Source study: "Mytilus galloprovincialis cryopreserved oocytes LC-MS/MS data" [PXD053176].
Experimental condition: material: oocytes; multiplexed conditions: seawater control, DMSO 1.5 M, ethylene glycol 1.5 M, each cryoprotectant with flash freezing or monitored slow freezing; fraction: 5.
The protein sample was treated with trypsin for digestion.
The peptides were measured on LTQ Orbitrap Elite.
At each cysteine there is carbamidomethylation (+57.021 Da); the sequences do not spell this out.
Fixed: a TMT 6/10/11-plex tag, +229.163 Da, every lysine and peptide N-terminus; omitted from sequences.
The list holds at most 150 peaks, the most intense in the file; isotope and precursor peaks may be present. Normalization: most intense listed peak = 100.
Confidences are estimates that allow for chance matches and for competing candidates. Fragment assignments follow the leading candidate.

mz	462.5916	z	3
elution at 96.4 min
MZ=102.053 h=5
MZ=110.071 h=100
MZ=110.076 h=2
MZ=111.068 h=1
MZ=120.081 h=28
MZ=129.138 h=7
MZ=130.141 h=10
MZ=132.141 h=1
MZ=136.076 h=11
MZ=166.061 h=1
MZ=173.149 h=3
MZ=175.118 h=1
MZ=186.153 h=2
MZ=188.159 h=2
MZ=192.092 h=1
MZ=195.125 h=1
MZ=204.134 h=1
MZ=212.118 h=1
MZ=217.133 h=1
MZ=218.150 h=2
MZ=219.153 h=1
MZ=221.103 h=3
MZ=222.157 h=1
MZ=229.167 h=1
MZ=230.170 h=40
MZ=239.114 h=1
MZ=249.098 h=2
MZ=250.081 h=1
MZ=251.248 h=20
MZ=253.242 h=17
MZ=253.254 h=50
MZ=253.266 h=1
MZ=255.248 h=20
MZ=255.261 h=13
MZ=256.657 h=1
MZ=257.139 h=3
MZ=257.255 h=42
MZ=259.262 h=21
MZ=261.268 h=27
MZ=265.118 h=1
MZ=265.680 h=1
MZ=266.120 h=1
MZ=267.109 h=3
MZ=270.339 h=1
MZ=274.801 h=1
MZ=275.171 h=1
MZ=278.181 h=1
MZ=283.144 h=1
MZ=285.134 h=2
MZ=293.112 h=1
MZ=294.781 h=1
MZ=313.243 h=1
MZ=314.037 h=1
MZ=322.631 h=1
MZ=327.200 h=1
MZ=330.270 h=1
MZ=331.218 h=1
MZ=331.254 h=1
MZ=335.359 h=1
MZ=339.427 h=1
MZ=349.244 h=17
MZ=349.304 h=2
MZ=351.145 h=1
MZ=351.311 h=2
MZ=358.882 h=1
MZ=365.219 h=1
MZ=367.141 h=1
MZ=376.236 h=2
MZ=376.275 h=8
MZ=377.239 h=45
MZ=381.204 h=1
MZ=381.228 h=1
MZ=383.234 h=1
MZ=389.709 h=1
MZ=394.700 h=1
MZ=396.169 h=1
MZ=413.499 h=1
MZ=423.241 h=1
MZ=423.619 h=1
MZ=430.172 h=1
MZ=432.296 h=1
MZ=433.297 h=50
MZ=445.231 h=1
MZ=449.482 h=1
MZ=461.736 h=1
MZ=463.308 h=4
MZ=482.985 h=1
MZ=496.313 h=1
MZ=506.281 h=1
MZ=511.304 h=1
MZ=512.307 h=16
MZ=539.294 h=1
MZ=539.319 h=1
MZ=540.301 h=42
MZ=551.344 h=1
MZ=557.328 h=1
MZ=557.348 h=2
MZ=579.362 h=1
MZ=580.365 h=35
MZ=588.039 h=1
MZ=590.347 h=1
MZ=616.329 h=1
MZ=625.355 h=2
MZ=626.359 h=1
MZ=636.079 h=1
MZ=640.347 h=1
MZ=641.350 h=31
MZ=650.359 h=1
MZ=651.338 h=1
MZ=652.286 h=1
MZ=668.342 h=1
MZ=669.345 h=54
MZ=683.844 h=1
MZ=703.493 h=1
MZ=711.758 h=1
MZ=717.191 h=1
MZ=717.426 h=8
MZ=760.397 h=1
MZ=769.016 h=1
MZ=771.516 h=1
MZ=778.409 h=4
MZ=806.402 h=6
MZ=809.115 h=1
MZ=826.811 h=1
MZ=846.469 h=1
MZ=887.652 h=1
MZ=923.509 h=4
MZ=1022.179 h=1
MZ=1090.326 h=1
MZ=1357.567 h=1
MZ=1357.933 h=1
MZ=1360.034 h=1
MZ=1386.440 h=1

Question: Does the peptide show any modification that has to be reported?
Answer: No reportable modification.

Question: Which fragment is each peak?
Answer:
* 376.275 = y1 +K
* 433.297 = y2 +G
* 580.365 = y3 +F
* 717.426 = y4 +H
* 846.469 = y5 +E
* 377.239 = b1 +F
* 540.301 = b2 +Y
* 669.345 = b3 +E
* 806.402 = b4 +H
* 651.338 = b3-18
* 394.700 = b4-18^2
* 349.244 = a1
* 512.307 = a2
* 641.350 = a3
* 778.409 = a4
* 239.114 = internal EH-28
* 249.098 = internal EH-18
* 257.139 = internal HF-28
* 265.118 = internal YE-28
* 267.109 = internal EH
* 285.134 = internal HF
* 293.112 = internal YE
* 430.172 = internal YEH
* 110.071 = imm H
* 120.081 = imm F
* 136.076 = imm Y
* 230.170 = tag ion
* 129.138 = reporter ion
* 130.141 = reporter ion
* 266.120 = internal YE-28 iso1

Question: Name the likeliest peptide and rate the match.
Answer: FYEHFGK
ID confidence: secure

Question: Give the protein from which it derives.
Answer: Heat shock protein 90 (hsp90-2, C0Z203), residues 429 to 435 (not unique: other genes encoding it, 2).

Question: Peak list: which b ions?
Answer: b1, b2, b3 and b4.